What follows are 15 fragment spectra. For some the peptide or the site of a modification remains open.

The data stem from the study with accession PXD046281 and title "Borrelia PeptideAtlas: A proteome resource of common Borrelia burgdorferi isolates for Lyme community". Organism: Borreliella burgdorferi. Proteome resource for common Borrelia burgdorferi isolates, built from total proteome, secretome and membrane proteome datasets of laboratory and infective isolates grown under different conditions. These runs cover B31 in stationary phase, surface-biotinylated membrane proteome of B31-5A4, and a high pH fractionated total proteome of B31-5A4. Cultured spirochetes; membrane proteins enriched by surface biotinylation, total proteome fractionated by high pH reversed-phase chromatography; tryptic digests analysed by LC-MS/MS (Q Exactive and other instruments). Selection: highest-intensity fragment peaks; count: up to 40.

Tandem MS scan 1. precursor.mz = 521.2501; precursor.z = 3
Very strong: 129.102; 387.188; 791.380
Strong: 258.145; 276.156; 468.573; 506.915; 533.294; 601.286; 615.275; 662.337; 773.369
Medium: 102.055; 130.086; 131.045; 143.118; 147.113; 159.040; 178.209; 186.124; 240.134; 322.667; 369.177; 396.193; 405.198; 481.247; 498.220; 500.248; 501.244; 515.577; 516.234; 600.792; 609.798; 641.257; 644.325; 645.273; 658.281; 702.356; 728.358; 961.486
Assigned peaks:
147.113	y1 +K
276.156	y2 +E
405.198	y3 +E
533.294	y4 +K
662.337	y5 +E
791.380	y6 +E
396.193	y6++
961.486	y8 +GI
481.247	y8++
609.798	y10++ +QE
702.356	y12++ +GK
468.573	y12+++
129.102	y1-H2O
130.086	y1-NH3
258.145	y2-H2O
387.188	y3-H2O
644.325	y5-H2O
322.667	y5-H2O++
773.369	y6-H2O
600.792	y10-H2O++
601.286	y10-NH3++
186.124	internal-GK
516.234	internal-EEKE
102.055	E immonium
Peptide: [Acetyl]-DGKQEGIEEKEEK selected as M+1 - 98%
Mods: acetylation on the N-terminus

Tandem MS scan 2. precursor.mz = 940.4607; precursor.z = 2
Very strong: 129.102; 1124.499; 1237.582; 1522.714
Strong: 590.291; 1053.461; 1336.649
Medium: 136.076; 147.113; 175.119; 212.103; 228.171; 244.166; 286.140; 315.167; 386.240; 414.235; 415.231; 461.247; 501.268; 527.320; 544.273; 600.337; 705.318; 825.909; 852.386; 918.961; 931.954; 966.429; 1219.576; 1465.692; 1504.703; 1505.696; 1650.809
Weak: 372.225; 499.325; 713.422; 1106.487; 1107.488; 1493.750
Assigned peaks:
175.119	y1 +R
461.247	y4 +QAS
590.291	y5 +E
705.318	y6 +D
852.386	y7 +F
966.429	y8 +N
1053.461	y9 +S
1124.499	y10 +A
1237.582	y11 +I
1336.649	y12 +V
1465.692	y13 +E
1522.714	y14 +G
1650.809	y15 +K
825.909	y15++
414.235	b4
1106.487	y10-H2O
1219.576	y11-H2O
1504.703	y14-H2O
1505.696	y14-NH3
386.240	a4
228.171	internal-VK
286.140	internal-GEV
315.167	internal-KGE
1107.488	y10-H2O 13C
Peptide: [Acetyl]-SVKGEVIASNFDEQASR selected as M+1 - 90%
Mods: acetylation on the N-terminus

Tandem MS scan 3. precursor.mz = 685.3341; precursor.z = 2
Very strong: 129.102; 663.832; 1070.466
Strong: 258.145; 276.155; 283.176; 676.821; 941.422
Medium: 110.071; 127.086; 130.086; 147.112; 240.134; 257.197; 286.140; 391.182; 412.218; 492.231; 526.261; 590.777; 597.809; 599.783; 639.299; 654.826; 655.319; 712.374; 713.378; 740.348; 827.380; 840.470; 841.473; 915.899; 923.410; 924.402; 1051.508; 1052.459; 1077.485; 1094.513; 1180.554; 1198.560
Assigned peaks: no ion series assigned
Peptide: no confident match

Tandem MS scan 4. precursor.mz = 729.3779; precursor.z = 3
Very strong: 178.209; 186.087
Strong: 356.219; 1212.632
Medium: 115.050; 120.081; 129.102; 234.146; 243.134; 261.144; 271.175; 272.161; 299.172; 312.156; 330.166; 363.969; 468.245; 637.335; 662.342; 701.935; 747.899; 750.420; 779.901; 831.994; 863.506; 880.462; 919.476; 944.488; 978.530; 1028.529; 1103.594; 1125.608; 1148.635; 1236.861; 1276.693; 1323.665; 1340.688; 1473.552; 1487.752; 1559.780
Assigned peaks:
637.335	y5
750.420	y6 +L
863.506	y7 +I
978.530	y8 +D
1125.608	y9 +F
1212.632	y10 +S
1340.688	y11 +Q
1487.752	y12 +F
779.901	y13++ +A
944.488	y16++ +ESI
129.102	y1-H2O
1148.635	y10-CH4SO
1276.693	y11-CH4SO
1323.665	y11-NH3
662.342	y11-NH3++
747.899	y13-CH4SO++
272.161	internal-SIA
312.156	internal-LES-H2O
330.166	internal-LES
120.081	F immonium
Peptide: [Acetyl]-AALESIAFQSFDILNTM[Oxidation]KK selected as M+1 - 99%
Mods: acetylation on the N-terminus and oxidation on M17

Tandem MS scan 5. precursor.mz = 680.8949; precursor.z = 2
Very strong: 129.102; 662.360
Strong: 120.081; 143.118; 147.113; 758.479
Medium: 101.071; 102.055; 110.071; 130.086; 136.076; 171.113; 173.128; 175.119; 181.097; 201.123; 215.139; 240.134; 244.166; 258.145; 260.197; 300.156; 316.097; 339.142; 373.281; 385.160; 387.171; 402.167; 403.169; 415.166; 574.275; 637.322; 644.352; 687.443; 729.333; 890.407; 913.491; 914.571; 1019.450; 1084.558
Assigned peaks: no ion series assigned
Peptide: unidentified

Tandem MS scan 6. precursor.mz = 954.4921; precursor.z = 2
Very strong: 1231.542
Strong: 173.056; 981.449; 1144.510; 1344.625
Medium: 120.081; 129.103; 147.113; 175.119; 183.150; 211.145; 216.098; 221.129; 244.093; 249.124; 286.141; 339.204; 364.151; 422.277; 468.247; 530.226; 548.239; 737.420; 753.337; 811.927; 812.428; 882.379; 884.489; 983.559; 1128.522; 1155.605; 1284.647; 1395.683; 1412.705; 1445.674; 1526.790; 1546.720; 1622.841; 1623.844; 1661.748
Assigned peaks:
147.113	y1 +K
422.277	y3 +KF
737.420	y6 +SLD
884.489	y7 +F
983.559	y8 +V
1155.605	y10 +GD
1284.647	y11 +E
1412.705	y12 +Q
1622.841	y14 +PL
811.927	y14++
129.103	y1-H2O
1395.683	y12-NH3
339.204	internal-PLQ
468.247	internal-PLQE
120.081	F immonium
812.428	y14++ 13C
1623.844	y14 13C
Peptide: [Acetyl]-EIPLQEGDVFSLDKFK selected as M+1 - 98%
Mods: acetylation on the N-terminus

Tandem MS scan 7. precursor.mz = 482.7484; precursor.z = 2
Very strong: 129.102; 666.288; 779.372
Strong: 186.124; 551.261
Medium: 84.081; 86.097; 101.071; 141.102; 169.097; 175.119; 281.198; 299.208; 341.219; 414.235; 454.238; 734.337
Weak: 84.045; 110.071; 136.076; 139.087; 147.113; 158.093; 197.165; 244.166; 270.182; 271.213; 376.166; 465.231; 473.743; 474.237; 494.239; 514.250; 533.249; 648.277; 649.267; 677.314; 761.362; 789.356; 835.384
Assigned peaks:
175.119	y1 +R
494.239	y4 +TSM
551.261	y5 +G
666.288	y6 +N[Deamidated]
779.372	y7 +L
454.238	y8++ +K
186.124	b2 +GK
299.208	b3 +L
414.235	b4 +N[Deamidated]
158.093	y1-NH3
376.166	y3-NH3
533.249	y5-H2O
648.277	y6-H2O
649.267	y6-NH3
761.362	y7-H2O
169.097	b2-NH3
281.198	b3-H2O
271.213	a3
473.743	p-H2O++
474.237	p-NH3++
84.081	K-NH3 immonium
86.097	L/I immonium
Peptide: GKLN[Deamidated]GTSMR - 99%
Mods: deamidation on N4

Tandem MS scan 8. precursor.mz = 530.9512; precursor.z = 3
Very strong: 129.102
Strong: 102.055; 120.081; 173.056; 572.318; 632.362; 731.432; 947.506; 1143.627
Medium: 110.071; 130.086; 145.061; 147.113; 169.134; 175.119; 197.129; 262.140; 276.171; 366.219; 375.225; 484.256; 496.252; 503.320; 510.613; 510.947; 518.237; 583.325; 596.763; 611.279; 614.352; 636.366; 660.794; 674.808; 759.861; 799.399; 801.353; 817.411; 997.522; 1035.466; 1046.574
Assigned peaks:
147.113	y1 +K
262.140	y2 +D
375.225	y3 +L
503.320	y4 +K
632.362	y5 +E
731.432	y6 +V
366.219	y6++
947.506	y8 +SE
1046.574	y9 +V
1143.627	y10 +P
572.318	y10++
636.366	y11++ +K
129.102	y1-H2O
130.086	y1-NH3
614.352	y5-H2O
169.134	internal-PV-CO
197.129	internal-PV
276.171	internal-FK
102.055	E immonium
120.081	F immonium
Peptide: [Acetyl]-EFKPVSEVEKLDK selected as M+1 - 99%
Mods: acetylation on the N-terminus

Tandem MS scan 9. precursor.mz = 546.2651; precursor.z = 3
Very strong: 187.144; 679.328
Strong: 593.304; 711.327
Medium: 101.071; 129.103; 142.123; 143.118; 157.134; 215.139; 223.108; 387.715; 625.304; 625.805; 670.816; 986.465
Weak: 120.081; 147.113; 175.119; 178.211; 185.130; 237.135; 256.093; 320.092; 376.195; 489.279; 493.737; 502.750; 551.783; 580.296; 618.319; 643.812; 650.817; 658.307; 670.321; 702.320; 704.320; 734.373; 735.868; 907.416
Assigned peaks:
175.119	y1 +R
376.195	y3 +NS
489.279	y4 +I
618.319	y5 +E
387.715	y6++ +R
551.783	y9++ +VND
625.304	y10++ +M[Oxidation]
711.327	y12++ +GD
215.139	b2 +TI
986.465	y8-NH3
493.737	y8-NH3++
593.304	y10-CH4SO++
679.328	y12-CH4SO++
702.320	y12-H2O++
187.144	a2
320.092	internal-GDM[Oxidation]
625.805	y10++ 13C
Peptide: TIGDM[Oxidation]VNDREINSR selected as M+1 - 99%
Mods: oxidation on M5

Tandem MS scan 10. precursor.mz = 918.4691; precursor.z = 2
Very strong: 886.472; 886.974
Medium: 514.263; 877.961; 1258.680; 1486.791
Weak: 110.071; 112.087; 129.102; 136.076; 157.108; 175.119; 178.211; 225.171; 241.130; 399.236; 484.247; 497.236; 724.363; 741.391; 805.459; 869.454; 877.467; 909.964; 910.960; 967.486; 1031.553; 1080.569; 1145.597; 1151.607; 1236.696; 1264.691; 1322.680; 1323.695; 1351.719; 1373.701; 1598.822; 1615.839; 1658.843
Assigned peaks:
175.119	y1 +R
869.454	y7
1322.680	y11
399.236	b3 +RLE
514.263	b4 +D
741.391	b6 +LN
967.486	b8 +PE
484.247	b8++
1080.569	b9 +L
1151.607	b10 +A
1264.691	b11 +I
1351.719	b12 +S
157.108	y1-H2O
805.459	y7-CH4SO
1031.553	y9-CH4SO
1145.597	y10-CH4SO
1258.680	y11-CH4SO
1373.701	y12-CH4SO
1615.839	y14-CH4SO
497.236	b4-NH3
724.363	b6-NH3
1236.696	a11
886.472	p-CH4SO++
909.964	p-NH3++
112.087	R-NH3 immonium
136.076	Y immonium
886.974	p-CH4SO++ 13C
1323.695	y11 13C
Peptide: RLEDLNPELAISYM[Oxidation]R - 99%
Mods: oxidation on M14

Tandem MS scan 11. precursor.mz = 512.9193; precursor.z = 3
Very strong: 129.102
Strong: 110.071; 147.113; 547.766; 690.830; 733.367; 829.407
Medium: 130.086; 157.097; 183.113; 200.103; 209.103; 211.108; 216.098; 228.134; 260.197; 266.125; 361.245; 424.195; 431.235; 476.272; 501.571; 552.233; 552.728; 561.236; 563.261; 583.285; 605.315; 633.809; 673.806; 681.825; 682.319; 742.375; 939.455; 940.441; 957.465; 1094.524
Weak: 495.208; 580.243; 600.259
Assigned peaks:
147.113	y1 +K
260.197	y2 +I
361.245	y3 +T
476.272	y4 +D
605.315	y5 +E
742.375	y6 +H
829.407	y7 +S
957.465	y8 +Q
1094.524	y9 +H
547.766	y9++
583.285	y10++ +A
633.809	y11++ +T
690.830	y12++ +N
129.102	y1-H2O
130.086	y1-NH3
939.455	y8-H2O
940.441	y8-NH3
681.825	y12-H2O++
682.319	y12-NH3++
209.103	internal-AH
216.098	internal-NT
266.125	internal-HQ
424.195	internal-NTAH
110.071	H immonium
Peptide: [Acetyl]-LNTAHQSHEDTIK selected as M+1 - 98%
Mods: acetylation on the N-terminus

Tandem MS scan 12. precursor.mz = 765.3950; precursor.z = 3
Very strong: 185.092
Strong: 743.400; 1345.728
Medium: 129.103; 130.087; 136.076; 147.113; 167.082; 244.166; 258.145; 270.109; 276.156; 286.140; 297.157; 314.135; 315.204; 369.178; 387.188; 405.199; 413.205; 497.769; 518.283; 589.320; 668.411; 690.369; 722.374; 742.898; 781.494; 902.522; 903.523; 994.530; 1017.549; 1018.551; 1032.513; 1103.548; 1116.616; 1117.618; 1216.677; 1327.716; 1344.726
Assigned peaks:
147.113	y1 +K
276.156	y2 +E
405.199	y3 +E
518.283	y4 +I
589.320	y5 +A
690.369	y6 +T
902.522	y8 +LV
1017.549	y9 +D
1116.616	y10 +V
1344.726	y12 +EV
129.103	y1-H2O
130.087	y1-NH3
258.145	y2-H2O
387.188	y3-H2O
903.523	y8 13C
1018.551	y9 13C
1117.618	y10 13C
1345.728	y12 13C
Peptide: W[Oxidation]LEGAKTM[Oxidation]EVVDLVTAIEEK selected as M+1 - 99%
Mods: oxidation on W1 and oxidation on M8

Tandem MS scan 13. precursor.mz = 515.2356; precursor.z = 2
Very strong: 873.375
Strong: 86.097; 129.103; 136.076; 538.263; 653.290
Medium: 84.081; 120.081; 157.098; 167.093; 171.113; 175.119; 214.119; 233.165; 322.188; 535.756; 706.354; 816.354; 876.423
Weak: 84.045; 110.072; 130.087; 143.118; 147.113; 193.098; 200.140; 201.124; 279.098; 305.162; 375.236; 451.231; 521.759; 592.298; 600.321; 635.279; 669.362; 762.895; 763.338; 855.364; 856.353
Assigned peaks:
175.119	y1 +R
322.188	y2 +F
451.231	y3 +E
538.263	y4 +S
653.290	y5 +D
816.354	y6 +Y
873.375	y7 +G
305.162	y2-NH3
635.279	y5-H2O
855.364	y7-H2O
856.353	y7-NH3
279.098	internal-YD
84.045	E-H2O immonium
86.097	L/I immonium
120.081	F immonium
136.076	Y immonium
Peptide: [Acetyl]-LGYDSEFR selected as M+1 - 90%
Mods: acetylation on the N-terminus

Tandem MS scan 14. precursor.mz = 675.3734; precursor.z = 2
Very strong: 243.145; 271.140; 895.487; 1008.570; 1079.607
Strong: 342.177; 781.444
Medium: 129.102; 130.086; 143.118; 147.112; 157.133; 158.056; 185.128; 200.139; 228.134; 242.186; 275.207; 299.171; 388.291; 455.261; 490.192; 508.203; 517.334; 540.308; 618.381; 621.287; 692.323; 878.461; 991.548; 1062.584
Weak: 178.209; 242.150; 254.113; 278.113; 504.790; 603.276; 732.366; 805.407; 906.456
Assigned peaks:
147.112	y1 +K
275.207	y2 +K
388.291	y3 +L
517.334	y4 +E
618.381	y5 +T
781.444	y6 +Y
895.487	y7 +N
1008.570	y8 +L
504.790	y8++
1079.607	y9 +A
540.308	y9++
129.102	y1-H2O
130.086	y1-NH3
878.461	y7-NH3
991.548	y8-NH3
1062.584	y9-NH3
242.150	a3
157.133	internal-IA-CO
185.128	internal-IA
200.139	internal-LN-CO
228.134	internal-LN
242.186	internal-LK
278.113	internal-NY
299.171	internal-ALN
508.203	internal-NYTE
Peptide: [Acetyl]-GGIALNYTELKK selected as M+1 - 90%
Mods: acetylation on the N-terminus

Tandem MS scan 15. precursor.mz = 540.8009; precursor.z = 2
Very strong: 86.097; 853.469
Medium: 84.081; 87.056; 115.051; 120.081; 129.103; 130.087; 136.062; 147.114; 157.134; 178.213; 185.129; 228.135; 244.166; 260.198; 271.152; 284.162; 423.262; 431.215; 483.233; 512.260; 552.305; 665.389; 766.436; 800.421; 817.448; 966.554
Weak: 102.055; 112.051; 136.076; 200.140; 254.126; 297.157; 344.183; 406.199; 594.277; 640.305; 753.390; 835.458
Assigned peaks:
147.114	y1 +K
260.198	y2 +L
423.262	y3 +Y
552.305	y4 +E
665.389	y5 +I
766.436	y6 +T
853.469	y7 +S
966.554	y8 +L
129.103	y1-H2O
130.087	y1-NH3
835.458	y7-H2O
344.183	internal-TIE
406.199	internal-IEY
431.215	internal-STIE
84.081	K-NH3 immonium
86.097	L/I immonium
102.055	E immonium
136.076	Y immonium
Peptide: [Acetyl]-ALSTIEYLK selected as M+1 - 90%
Mods: acetylation on the N-terminus